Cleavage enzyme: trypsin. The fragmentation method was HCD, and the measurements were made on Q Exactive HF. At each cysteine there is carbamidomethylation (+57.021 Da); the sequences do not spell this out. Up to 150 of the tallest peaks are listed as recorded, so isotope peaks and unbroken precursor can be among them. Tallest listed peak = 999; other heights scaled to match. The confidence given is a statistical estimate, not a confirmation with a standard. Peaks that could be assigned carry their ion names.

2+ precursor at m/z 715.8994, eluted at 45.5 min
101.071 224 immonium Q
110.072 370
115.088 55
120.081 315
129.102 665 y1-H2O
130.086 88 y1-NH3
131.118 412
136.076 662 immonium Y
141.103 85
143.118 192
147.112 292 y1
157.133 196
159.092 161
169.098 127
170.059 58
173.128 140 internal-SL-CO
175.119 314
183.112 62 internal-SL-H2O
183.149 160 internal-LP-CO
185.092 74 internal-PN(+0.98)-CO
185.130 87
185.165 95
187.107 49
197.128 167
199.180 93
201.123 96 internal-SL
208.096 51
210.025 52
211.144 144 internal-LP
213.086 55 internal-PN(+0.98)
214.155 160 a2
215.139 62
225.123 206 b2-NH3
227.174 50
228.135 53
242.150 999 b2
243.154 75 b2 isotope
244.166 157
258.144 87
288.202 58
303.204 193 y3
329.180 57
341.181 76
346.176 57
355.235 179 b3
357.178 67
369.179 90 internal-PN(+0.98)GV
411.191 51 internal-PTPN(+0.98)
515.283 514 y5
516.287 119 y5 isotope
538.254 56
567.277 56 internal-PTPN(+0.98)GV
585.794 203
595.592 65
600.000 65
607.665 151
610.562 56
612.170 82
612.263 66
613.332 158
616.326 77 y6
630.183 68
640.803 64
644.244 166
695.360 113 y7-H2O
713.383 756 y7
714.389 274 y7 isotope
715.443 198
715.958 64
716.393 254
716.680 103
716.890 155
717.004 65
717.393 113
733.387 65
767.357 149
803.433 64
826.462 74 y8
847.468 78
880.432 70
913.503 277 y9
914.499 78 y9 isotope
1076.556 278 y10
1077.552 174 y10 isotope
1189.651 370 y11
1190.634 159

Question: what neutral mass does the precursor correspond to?
Evaluating 2 × (m/z − 1.00728) gives 1429.784 Da.

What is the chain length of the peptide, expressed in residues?
A total of 13 residues.

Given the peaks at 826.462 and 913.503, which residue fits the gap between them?
That is a gap of 87.041, so it matches serine (S) (residue mass 87.032).

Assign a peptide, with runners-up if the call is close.
LQLYSLPTPN(+0.98)GVK
Probability: 98%

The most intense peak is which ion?
m/z 242.150 = b2; the first 2 residues (LQ), charge 1+.

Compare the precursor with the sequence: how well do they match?
The calculated m/z equals 715.8981; accordingly, the error equals +1.8 ppm.

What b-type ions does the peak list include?
b2 and b3.